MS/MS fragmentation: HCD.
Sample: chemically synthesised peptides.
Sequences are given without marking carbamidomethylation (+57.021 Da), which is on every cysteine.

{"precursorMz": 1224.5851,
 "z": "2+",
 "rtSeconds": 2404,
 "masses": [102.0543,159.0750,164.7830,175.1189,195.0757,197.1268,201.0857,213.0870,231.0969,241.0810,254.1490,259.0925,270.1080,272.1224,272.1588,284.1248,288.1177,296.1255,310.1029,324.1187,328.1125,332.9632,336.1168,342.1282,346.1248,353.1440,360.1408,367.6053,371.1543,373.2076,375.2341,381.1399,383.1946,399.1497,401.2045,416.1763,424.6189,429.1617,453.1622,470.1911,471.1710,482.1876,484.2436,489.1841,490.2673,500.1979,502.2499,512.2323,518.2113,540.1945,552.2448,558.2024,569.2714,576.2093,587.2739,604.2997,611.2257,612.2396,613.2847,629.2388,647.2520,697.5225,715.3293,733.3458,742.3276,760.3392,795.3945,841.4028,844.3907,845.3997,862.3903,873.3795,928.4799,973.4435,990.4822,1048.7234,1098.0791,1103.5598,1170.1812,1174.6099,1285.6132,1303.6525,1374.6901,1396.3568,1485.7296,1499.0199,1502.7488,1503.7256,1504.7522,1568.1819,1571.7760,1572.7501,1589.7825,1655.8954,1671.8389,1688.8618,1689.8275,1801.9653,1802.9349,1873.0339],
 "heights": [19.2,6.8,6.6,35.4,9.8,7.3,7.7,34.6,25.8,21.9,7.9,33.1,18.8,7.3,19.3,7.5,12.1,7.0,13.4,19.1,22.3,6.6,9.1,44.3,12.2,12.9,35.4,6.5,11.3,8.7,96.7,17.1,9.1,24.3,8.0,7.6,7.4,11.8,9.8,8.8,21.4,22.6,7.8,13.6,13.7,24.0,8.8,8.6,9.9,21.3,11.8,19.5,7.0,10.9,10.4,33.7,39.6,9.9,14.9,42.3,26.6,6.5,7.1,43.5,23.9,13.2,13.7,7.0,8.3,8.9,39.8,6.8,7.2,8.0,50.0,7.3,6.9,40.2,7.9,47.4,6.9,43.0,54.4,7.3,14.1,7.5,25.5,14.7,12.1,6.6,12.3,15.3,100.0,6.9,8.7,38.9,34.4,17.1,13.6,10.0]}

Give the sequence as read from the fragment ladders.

Since the precursor at m/z 1224.5851 has charge 2+, its neutral mass is 2447.156 Da.

The y-ion series, read from the C-terminus, with a start of 19.018 (water plus a proton):
y1 175.1189: +156.1011 = R
y3 375.2341: +200.1152 = possibly L/I + S, or T + V
y4 490.2673: +115.0332 = D
y5 604.2997: +114.0324 = N
y6 733.3458: +129.0461 = E
y7 862.3903: +129.0445 = E
y8 990.4822: +128.0919 = K
y9 1103.5598: +113.0776 = L/I
y10 1174.6099: +71.0501 = A
y11 1303.6525: +129.0426 = E
y12 1374.6901: +71.0376 = A
y13 1502.7488: +128.0587 = Q
y14 1589.7825: +87.0337 = S
y15 1688.8618: +99.0793 = V
Mass difference, last y ion to MH+: 759.30 = an open gap

b ions, from the N-terminus, starting at a proton (1.007):
b2 231.0969: +230.0896 = possibly E + T, or M + V
b3 360.1408: +129.0439 = E
b4 489.1841: +129.0433 = E
b5 576.2093: +87.0252 = S
b6 647.2520: +71.0427 = A
b7 760.3392: +113.0872 = L/I

Together the steps give <gap 230.0896>EESALVSQAEALKEEND<gap 200.1152>R, with each open stretch written as its mass. L is written for L/I.

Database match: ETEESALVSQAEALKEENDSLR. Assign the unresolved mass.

- ET: calculated 230.090, observed 230.0896
- SL: calculated 200.116, observed 200.1152
Its calculated mass is 2447.166 Da, and the precursor gives 2447.156.

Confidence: very high
Marked peaks: 1589.7825 is y14 | 375.2341 is y3 | 1374.6901 is y12 | 990.4822 is y8 | 1174.6099 is y10 | 342.1282 is b3-H2O | 733.3458 is y6 | 1303.6525 is y11 | 629.2388 is b6-H2O | 1103.5598 is y9 | 862.3903 is y7 | 1688.8618 is y15 | 175.1189 is y1 | 360.1408 is b3 | 213.0870 is b2-H2O | 604.2997 is y5 | 259.0925 is int(EE) | 647.2520 is b6 | 231.0969 is b2 | 1502.7488 is y13 | 742.3276 is b7-H2O | 328.1125 is int(EES-H2O) | 241.0810 is int(EE-H2O) | 471.1710 is b4-H2O | 558.2024 is b5-H2O | 272.1588 is int(SAL) | 102.0543 is a1 | 270.1080 is int(ESA-H2O) | 1572.7501 is y14-NH3 | 1485.7296 is y13-NH3 | 795.3945 is y14++ | 490.2673 is y4 | 489.1841 is b4 | 760.3392 is b7 | 1571.7760 is y14-H2O | 346.1248 is int(EES) | 288.1177 is int(ESA) | 576.2093 is b5 | 587.2739 is y5-NH3 | 845.3997 is y7-H2O isotope | 1671.8389 is y15-NH3 | 844.3907 is y7-H2O | 401.2045 is int(ESAL) | 254.1490 is int(SAL-H2O) | 201.0857 is int(AE) | 416.1763 is int(SQAE) | 272.1224 is int(AEA) | 928.4799 is y17-NH3++ | 715.3293 is y6-H2O | 841.4028 is b8-H2O | 159.0750 is int(SA)